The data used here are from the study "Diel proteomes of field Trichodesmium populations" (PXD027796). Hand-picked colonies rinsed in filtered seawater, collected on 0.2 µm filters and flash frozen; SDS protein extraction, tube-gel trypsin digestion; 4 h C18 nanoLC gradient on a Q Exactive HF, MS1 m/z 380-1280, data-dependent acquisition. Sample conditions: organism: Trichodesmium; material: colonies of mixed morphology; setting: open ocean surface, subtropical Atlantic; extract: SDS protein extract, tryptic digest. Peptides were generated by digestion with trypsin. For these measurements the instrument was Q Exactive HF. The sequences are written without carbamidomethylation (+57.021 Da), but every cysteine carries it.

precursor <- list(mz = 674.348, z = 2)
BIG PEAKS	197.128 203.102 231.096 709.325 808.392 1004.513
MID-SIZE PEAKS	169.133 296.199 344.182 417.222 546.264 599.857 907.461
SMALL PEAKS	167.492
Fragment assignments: 417.222 y4 | 546.264 y5 | 709.325 y6 | 808.392 y7 | 907.461 y8 | 1004.513 y9 | 231.096 b2 | 344.182 b3 | 203.102 a2 | 169.133 int(PV-CO) | 197.128 int(PV) | 296.199 int(PVV)
First choice: TELPVVYEANGR [99%]
Modified residues: none | Calculated monoisotopic mass: 1346.6830 Da | Bonds covered: 7 of 11 | Residues the ladder does not order: T1-E2, A9-R12